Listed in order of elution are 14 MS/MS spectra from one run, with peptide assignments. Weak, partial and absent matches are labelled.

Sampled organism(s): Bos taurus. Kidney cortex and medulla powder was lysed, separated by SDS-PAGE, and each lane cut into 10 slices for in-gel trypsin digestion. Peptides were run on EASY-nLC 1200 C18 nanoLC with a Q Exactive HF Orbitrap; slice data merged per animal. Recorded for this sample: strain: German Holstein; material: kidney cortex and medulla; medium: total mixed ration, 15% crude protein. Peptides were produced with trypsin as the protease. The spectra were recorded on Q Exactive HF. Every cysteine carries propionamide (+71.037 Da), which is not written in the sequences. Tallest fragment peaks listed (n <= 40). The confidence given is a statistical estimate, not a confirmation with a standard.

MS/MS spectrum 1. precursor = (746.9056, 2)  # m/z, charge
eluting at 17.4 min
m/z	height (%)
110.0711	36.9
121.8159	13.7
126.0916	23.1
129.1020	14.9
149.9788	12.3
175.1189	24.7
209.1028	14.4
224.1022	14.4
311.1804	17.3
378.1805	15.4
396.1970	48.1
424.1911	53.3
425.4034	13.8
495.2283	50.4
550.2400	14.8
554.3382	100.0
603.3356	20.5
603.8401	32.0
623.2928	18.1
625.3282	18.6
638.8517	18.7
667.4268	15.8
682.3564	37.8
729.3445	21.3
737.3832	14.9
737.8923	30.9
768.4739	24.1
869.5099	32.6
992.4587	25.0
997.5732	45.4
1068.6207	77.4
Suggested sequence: GASAHAQTTLPGRPK isolated at M+1
Certainty: 0.99
Chemical formula: C63H106N22O20
Taxon: Bos taurus
Peak assignments:
110.0711,immonium H
129.1020,y1-H2O
209.1028,int AH
311.1804,int PGR
396.1970,a5
424.1911,b5
495.2283,b6
554.3382,y5
603.3356,y11++
603.8401,y11++ M+1
623.2928,b7
638.8517,y12++
667.4268,y6
737.3832,parent-H2O++
737.8923,parent-NH3++
768.4739,y7
869.5099,y8
997.5732,y9
1068.6207,y10

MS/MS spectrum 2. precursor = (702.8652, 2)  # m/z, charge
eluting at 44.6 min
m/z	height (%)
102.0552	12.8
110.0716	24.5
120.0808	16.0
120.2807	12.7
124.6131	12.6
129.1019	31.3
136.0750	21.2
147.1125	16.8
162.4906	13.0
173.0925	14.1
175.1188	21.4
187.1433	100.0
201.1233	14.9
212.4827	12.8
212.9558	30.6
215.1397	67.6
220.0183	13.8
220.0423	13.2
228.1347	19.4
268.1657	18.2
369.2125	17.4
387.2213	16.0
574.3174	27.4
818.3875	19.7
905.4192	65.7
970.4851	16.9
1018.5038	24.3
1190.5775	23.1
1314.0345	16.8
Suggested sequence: TLATLSEN[Deamidated]NLEAK
Certainty: 0.90
Lower-ranked matches: TLATLSENN[Deamidated]LEAK [0.05]
Same sequence; the site is what is uncertain.
Chemical formula: C59H101N15O24
Taxon: Bos taurus
Peak assignments for the first candidate:
102.0552,immonium E
129.1019,y1-H2O
147.1125,y1
173.0925,int AT
187.1433,a2
201.1233,y2-NH3
215.1397,b2
228.1347,int NL
268.1657,b3-H2O
369.2125,b4-H2O
387.2213,b4
574.3174,y5
818.3875,y7
905.4192,y8
1018.5038,y9
1190.5775,y11

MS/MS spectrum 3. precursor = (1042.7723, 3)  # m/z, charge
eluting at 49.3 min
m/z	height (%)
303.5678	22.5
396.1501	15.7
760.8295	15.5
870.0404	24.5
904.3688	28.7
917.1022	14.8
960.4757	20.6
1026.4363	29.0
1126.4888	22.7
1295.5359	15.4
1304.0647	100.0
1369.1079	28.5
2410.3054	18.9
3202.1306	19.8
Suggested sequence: GTGCEPEETVMIGDDCRDDVGGAQNAGMR isolated at M+1
Certainty: 0.60
Peak assignments:
760.8295,y14++
904.3688,y17++
960.4757,y10
1026.4363,y19++
1126.4888,y21++
1295.5359,y24-NH3++
1304.0647,y24++

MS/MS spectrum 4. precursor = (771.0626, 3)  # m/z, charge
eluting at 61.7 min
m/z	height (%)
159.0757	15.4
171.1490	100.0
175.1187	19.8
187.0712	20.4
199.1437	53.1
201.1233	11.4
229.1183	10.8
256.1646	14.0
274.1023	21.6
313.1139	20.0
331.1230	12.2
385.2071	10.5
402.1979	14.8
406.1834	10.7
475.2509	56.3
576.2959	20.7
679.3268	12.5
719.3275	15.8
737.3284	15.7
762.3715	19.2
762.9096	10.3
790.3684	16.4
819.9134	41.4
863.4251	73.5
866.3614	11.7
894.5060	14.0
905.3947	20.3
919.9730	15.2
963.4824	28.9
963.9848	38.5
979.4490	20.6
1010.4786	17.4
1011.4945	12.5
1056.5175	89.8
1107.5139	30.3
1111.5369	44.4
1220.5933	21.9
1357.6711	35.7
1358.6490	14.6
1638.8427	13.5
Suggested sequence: VVGESISPALHLQLEETTGCR isolated at M+1
Certainty: 0.99
Chemical formula: C98H164N28O34S
Taxon: Bos taurus
Peak assignments:
159.0757,int TG
171.1490,a2
175.1187,y1
187.0712,int GE
199.1437,b2
201.1233,int SI
256.1646,b3
274.1023,int GES
385.2071,b4
406.1834,y3
679.3268,y11++
737.3284,y6
762.3715,y13-H2O++
819.9134,y14++
863.4251,y15++
866.3614,y7
919.9730,y16++
963.4824,y17++
963.9848,y17++ M+1
979.4490,y8
1056.5175,y19++
1107.5139,y9
1220.5933,y10
1357.6711,y11
1638.8427,y14

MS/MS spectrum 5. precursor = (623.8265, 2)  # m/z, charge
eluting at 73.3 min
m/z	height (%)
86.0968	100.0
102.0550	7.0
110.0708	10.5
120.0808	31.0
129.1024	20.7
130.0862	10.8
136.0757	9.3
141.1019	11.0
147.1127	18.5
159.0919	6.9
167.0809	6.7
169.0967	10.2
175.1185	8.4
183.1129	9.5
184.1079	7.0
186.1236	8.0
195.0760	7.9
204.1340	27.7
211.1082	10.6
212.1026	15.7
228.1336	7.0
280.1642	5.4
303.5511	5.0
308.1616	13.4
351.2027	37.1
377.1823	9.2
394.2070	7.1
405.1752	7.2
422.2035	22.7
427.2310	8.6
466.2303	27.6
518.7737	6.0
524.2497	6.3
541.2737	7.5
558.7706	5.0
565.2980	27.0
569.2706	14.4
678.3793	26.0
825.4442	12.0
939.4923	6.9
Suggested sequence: LN[Ammonia-loss]PNFLVDFGK
Certainty: 0.70
Peak assignments:
86.0968,immonium L/I
120.0808,immonium F
129.1024,y1-H2O
130.0862,y1-NH3
147.1127,y1
167.0809,int N[Ammonia-loss]P-CO
183.1129,a2
184.1079,int PN-CO
186.1236,y2-H2O
195.0760,int N[Ammonia-loss]P
204.1340,y2
211.1082,b2
212.1026,int PN
280.1642,a3
308.1616,b3
351.2027,y3
394.2070,a4
405.1752,b4-NH3
422.2035,b4
466.2303,y4
518.7737,y9++
541.2737,a5
558.7706,y10-NH3++
565.2980,y5
569.2706,b5
678.3793,y6
825.4442,y7
939.4923,y8

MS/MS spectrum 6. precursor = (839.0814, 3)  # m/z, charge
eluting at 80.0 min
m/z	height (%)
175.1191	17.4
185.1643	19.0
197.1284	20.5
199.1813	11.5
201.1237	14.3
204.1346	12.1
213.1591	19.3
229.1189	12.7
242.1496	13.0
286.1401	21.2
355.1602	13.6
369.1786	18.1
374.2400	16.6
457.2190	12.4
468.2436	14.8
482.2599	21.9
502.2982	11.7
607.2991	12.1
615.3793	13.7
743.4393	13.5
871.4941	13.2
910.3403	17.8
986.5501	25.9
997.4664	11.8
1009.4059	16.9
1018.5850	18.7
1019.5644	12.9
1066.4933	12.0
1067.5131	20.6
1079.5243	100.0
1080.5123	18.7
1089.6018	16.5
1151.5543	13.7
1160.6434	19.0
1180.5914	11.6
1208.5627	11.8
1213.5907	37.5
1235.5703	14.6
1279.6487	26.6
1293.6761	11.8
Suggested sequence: STFGLDSPEQYQAAFQQLQNIK isolated at M+2
Certainty: 0.85
Chemical formula: C112H169N29O37
Taxon: Bos taurus
Peak assignments:
286.1401,int GLD
355.1602,int PEQ
374.2400,y3
502.2982,y4
615.3793,y5
743.4393,y6
871.4941,y7
1089.6018,y9
1160.6434,y10
1213.5907,y21++

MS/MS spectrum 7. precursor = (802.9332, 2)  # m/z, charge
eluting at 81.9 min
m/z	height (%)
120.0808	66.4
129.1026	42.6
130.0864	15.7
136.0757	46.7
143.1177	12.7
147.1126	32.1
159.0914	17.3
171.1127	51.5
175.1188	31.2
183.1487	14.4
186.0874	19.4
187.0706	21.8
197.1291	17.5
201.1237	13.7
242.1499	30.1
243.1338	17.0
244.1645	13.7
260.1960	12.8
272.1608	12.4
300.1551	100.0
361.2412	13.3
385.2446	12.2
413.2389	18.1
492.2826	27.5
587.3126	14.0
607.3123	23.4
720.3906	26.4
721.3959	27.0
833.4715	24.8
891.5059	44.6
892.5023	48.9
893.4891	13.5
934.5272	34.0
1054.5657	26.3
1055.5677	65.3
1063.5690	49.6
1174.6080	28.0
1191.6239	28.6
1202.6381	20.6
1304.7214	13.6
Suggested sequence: IGELQETLLDMTLK isolated at M+1
Certainty: 0.99
Chemical formula: C70H122N16O24S
Taxon: Bos taurus
Peak assignments:
129.1026,y1-H2O
130.0864,y1-NH3
143.1177,a2
147.1126,y1
171.1127,b2
187.0706,int GE
242.1499,int LQ
243.1338,int EL
260.1960,y2
272.1608,a3
300.1551,b3
361.2412,y3
385.2446,a4
413.2389,b4
492.2826,y4
587.3126,y10-H2O++
607.3123,y5
720.3906,y6
721.3959,y6 M+1
833.4715,y7
934.5272,y8
1063.5690,y9
1174.6080,y10-NH3
1191.6239,y10
1304.7214,y11

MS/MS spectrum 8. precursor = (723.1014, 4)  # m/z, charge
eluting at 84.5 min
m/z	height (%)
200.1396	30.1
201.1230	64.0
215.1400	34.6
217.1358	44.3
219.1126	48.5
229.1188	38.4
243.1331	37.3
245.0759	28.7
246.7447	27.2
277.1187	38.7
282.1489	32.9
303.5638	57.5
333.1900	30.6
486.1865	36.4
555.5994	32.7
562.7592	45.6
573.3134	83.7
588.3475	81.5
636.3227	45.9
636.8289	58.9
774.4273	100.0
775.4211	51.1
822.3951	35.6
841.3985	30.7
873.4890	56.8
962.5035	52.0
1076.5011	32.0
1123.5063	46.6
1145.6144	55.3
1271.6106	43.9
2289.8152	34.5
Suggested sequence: TSETWHGGIATIFESPGDEVWGVVWK isolated at M+1
Certainty: 0.60
Peak assignments:
333.1900,y2
588.3475,y5
636.3227,y11++
636.8289,y11++ M+1
774.4273,y6
873.4890,y7
1123.5063,b11-H2O

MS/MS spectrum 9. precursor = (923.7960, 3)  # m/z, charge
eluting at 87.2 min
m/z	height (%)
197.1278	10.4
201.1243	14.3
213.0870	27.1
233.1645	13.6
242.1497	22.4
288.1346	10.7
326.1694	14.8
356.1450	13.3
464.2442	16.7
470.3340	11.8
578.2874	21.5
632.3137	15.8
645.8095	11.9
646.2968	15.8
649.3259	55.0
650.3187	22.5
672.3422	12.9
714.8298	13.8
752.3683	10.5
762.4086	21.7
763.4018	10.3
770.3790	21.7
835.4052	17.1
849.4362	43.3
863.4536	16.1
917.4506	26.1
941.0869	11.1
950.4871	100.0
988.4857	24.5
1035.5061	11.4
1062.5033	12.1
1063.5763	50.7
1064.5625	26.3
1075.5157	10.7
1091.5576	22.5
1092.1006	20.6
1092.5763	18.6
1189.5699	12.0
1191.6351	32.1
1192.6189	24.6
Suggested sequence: FAAEHTIFASNTSSLQITSLANSTTR isolated at M+1
Certainty: 0.60
Lower-ranked matches: FAAEHTIFASNTSSLQ[Deamidated]ITSLANSTTR [0.20]
A deamidated peptide is hard to tell from a heavier isotope of the unmodified one.
Peak assignments for the first candidate:
201.1243,int SL
242.1497,int LQ
464.2442,y4
578.2874,y5
645.8095,b12++
649.3259,y6
752.3683,b7-H2O
762.4086,y7
770.3790,b7
849.4362,y8
917.4506,b8
950.4871,y9
988.4857,b9
1063.5763,y10
1075.5157,b10
1189.5699,b11
1191.6351,y11

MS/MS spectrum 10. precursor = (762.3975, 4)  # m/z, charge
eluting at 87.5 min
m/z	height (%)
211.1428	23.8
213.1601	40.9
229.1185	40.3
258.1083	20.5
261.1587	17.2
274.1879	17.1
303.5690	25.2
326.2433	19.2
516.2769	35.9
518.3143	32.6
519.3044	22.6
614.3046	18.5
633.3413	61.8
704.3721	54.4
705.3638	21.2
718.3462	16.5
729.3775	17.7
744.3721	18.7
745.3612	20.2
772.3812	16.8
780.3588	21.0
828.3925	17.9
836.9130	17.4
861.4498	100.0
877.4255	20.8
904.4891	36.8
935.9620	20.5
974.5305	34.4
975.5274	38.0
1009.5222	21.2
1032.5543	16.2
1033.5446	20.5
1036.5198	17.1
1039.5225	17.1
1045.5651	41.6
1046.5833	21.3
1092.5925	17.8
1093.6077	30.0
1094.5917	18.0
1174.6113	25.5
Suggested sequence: VLLFGDSITQFSFQQGGWGASLADMLVR isolated at M+3
Certainty: 0.85
Chemical formula: C139H211N35O40S
Taxon: Bos taurus
Peak assignments:
213.1601,b2
274.1879,y2
326.2433,b3
518.3143,y4
633.3413,y5
704.3721,y6
904.4891,y8
975.5274,y9
1032.5543,y10

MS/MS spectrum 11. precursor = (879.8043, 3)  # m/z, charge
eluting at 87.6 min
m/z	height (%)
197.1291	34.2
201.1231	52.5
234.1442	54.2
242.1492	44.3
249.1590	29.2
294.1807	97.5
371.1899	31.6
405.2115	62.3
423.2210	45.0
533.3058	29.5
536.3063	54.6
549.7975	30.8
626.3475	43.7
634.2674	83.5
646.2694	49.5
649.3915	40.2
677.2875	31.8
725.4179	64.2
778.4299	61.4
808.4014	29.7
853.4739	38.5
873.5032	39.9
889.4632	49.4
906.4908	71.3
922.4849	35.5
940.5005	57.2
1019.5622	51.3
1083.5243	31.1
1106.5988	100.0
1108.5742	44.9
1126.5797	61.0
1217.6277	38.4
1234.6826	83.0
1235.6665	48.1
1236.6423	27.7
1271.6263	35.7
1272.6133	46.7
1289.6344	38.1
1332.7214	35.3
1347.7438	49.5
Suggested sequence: TPSVQLVQSWYIQSLQELLEFK isolated at M+1
Certainty: 0.95
Chemical formula: C123H190N28O36
Taxon: Bos taurus
Peak assignments:
201.1231,int SL
242.1492,int QL
294.1807,y2
371.1899,int LQE
405.2115,y3-H2O
423.2210,y3
536.3063,y4
626.3475,b6
649.3915,y5
725.4179,b7
778.4299,y6
853.4739,b8
889.4632,y7-NH3
906.4908,y7
922.4849,b9-H2O
940.5005,b9
1019.5622,y8
1106.5988,y9
1108.5742,b10-H2O
1126.5797,b10
1217.6277,y10-NH3
1234.6826,y10
1271.6263,b11-H2O
1272.6133,b11-NH3
1289.6344,b11
1347.7438,y11

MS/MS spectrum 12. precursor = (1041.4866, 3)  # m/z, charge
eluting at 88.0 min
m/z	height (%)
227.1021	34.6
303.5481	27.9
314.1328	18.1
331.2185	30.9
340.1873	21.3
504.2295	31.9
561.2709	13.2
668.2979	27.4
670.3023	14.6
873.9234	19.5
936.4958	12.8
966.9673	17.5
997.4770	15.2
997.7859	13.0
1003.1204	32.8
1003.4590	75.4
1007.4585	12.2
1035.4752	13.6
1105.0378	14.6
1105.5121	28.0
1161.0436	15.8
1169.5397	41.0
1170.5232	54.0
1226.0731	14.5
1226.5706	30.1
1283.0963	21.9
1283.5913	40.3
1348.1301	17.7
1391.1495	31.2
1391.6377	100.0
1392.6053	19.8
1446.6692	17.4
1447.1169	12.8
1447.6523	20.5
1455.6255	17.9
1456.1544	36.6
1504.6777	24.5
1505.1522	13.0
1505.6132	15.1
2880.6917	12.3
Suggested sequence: LPESEN[Deamidated]LEEFWANLIGGVDMVTDDDRR isolated at M+1
Certainty: 0.85
Chemical formula: C134H205N35O49S
Taxon: Bos taurus
Peak assignments:
227.1021,int PE
314.1328,int PES
331.2185,y2
340.1873,b3
504.2295,y8++
561.2709,y4
668.2979,y12++
873.9234,y16++
966.9673,y17++
1003.4590,y26+++
1007.4585,y8
1035.4752,parent-NH3+++
1105.0378,y19++
1161.0436,y20-NH3++
1169.5397,y20++
1226.0731,y21++
1226.5706,y21++ M+1
1283.5913,y22++
1348.1301,y23++
1391.6377,y24++
1446.6692,b12
1447.6523,y25-NH3++
1456.1544,y25++
1504.6777,y26++

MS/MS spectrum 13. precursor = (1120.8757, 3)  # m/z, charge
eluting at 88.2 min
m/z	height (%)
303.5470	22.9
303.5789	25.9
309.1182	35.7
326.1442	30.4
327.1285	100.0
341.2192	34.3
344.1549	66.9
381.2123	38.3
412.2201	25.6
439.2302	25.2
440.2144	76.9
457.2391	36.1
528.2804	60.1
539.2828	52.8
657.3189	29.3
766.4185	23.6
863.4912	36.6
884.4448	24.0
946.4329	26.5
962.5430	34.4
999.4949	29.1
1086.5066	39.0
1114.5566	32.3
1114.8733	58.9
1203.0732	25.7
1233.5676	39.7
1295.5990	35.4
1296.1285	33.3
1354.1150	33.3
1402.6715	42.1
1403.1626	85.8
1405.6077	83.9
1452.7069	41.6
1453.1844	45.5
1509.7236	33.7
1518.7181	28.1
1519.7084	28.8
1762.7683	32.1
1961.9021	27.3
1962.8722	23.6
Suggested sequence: QSQLVVDWLESIAKDEIGDFSDNIEFYAK isolated at M+1
Certainty: 0.99
Chemical formula: C152H227N35O51
Taxon: Bos taurus
Peak assignments:
326.1442,b3-H2O
327.1285,b3-NH3
341.2192,int QLV
344.1549,b3
381.2123,y3
439.2302,b4-H2O
440.2144,b4-NH3
457.2391,b4
528.2804,y4
539.2828,b5-NH3
657.3189,y5
884.4448,y7
1086.5066,y9
1114.5566,parent-H2O+++
1114.8733,parent-NH3+++
1233.5676,y10
1295.5990,b23++
1402.6715,y24++
1403.1626,y24++ M+1
1405.6077,y12
1518.7181,y13
1519.7084,y13 M+1
1762.7683,y15
1961.9021,y17

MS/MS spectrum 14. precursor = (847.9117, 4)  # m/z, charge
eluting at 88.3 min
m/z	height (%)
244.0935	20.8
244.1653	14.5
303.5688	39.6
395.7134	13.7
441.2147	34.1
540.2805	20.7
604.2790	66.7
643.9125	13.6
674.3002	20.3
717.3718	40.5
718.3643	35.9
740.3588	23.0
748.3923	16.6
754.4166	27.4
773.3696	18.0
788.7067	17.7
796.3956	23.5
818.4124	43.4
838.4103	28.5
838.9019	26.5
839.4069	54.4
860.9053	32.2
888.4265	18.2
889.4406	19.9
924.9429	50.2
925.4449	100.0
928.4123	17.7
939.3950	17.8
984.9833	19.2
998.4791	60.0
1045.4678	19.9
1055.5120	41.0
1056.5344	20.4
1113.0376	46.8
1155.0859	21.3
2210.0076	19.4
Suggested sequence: ATFEEASHQLINHIEQFLDTNETLYFM[Oxidation]K isolated at M+3
Certainty: 0.90
Chemical formula: C152H225N37O49S
Taxon: Bos taurus
Peak assignments:
441.2147,y3
540.2805,y4-CH4SO
604.2790,y4
717.3718,y5
754.4166,y6-CH4SO
796.3956,b14++
818.4124,y6
838.4103,y20+++
860.9053,b15++
924.9429,b16++
925.4449,b16++ M+1
998.4791,b17++